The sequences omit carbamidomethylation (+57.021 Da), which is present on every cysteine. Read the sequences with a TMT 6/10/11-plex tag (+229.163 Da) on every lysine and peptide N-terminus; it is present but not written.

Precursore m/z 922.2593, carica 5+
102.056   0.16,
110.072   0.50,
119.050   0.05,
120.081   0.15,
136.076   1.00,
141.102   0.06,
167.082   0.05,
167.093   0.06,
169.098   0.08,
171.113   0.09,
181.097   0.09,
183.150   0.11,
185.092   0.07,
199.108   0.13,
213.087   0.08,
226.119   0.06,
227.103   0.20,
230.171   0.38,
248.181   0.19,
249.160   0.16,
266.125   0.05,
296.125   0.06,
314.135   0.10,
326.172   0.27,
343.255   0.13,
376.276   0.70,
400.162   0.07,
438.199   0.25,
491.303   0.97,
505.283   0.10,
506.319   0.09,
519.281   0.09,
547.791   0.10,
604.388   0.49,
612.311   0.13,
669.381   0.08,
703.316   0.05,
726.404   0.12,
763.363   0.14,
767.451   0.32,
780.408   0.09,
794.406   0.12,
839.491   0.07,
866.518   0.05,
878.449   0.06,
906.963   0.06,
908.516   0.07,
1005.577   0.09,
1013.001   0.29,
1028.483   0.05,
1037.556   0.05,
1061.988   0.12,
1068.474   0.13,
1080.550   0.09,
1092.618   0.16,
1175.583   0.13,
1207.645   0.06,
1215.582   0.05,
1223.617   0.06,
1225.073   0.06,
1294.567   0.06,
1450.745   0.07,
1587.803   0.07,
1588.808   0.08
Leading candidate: LYYGLS(+79.97)EGEVAGHPAGPDPLDPTDLNGAHFDPEVYLDK
Match confidence: 90%
Not ruled out: -
Modifications: phosphorylation on S6
Elemental formula: C200[13C]8H307N46[15N]2O68P
Monoisotopic mass: 4606.1987 Da
Mass error: +13.3 ppm
Explained intensity: 83%
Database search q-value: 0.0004
Taxon: Mus musculus
Marked peaks: 102.06 -> imm E, 110.07 -> imm H, 120.08 -> imm F, 136.08 -> imm Y, 141.10 -> internal-PA-CO, 169.10 -> internal-PA, 171.11 -> internal-GL, 181.10 -> internal-PT-H2O, 185.09 -> internal-PD-CO, 199.11 -> internal-PT, 213.09 -> internal-PD, 226.12 -> internal-PAG, 227.10 -> internal-PE, 230.17 -> intact tag, 266.13 -> internal-AGH, 296.13 -> internal-DPT-H2O, 314.14 -> internal-DPT, 326.17 -> internal-DPL, 343.26 -> b_1, 376.28 -> y_1, 400.16 -> internal-HFD, 438.20 -> internal-PAGPD, 491.30 -> y_2, 506.32 -> b_2, 604.39 -> y_3, 669.38 -> b_3, 726.40 -> b_4, 767.45 -> y_4, 794.41 -> b_13-H3PO4²⁺, 839.49 -> b_5, 866.52 -> y_5, 878.45 -> b_15-H3PO4²⁺, 906.96 -> b_16-H3PO4²⁺, 908.52 -> b_6-H3PO4, 1013.00 -> b_18-H3PO4²⁺, 1037.56 -> b_7-H3PO4, 1061.99 -> b_18²⁺, 1080.55 -> y_17²⁺, 1092.62 -> y_7, 1175.58 -> b_21-H3PO4²⁺, 1207.65 -> y_8, 1223.62 -> b_9-H3PO4, 1450.75 -> b_12-H3PO4, 1587.80 -> b_13-H3PO4, 1588.81 -> b_13-H3PO4 13C

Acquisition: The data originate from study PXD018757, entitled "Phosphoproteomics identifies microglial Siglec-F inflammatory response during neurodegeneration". The sample originates from Mus musculus. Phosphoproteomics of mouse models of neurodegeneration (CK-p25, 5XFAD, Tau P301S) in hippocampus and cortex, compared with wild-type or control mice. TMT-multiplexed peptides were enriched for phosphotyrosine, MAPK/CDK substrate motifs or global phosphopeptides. Sample conditions: method: TMT labelled, phosphopeptide enrichment, LC-MS/MS. Digest: trypsin. Fragmented by HCD.